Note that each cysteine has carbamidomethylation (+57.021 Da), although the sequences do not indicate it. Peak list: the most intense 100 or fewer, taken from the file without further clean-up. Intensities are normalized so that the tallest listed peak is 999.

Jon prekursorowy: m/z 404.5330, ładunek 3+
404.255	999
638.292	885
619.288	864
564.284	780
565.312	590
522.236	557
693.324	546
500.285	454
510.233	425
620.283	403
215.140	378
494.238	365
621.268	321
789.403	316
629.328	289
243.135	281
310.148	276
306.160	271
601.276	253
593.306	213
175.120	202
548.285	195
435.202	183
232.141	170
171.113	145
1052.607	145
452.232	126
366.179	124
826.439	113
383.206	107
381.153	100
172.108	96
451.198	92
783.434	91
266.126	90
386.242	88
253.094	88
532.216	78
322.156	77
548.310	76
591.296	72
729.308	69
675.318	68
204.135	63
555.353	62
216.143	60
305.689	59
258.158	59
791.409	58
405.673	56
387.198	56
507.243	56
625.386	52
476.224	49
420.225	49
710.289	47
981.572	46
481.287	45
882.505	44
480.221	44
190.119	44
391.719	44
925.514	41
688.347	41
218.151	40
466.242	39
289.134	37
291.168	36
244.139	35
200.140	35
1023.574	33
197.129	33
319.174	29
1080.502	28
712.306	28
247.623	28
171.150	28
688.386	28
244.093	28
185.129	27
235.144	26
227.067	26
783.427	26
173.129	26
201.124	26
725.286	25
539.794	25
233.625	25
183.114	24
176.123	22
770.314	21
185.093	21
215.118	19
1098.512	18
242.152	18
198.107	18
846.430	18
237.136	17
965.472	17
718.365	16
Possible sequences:
1. LDHQVPSEMR - fair, 80%
2. LDHQVPAEM[+15.9949]R - speculative, 15%
The evidence is split between these peptides.
Neutral mass: 1210.577 Da
Peak identities for the first candidate: 175.120 (y1); 306.160 (y2); 435.202 (y3); 522.236 (y4); 619.288 (y5); 310.148 (y5²⁺); 718.365 (y6); 1098.512 (y9); 366.179 (b3); 494.238 (b4); 247.623 (b4²⁺); 593.306 (b5); 289.134 (y2-NH3); 601.276 (y5-H2O); 965.472 (y8-H2O); 1080.502 (y9-H2O); 476.224 (b4-H2O); 510.233 (b9-H2O²⁺); 201.124 (a2); 466.242 (a4); 565.312 (a5); 381.153 (internal DHQ); 480.221 (internal DHQV); 176.123 (y1+i)

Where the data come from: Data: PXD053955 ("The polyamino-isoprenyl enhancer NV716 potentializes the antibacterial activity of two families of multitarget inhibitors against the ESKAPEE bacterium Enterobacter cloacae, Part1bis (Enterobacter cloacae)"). The sample is from Enterobacter cloacae. Recorded for this sample: strain: ATCC 23355; material: cell lysate; extract: streptavidin enrichment of click-labelled proteins. Protease: trypsin. Instrument = Q Exactive Plus. Fragment peaks have been charge-reduced to 1+ wherever their charge could be determined.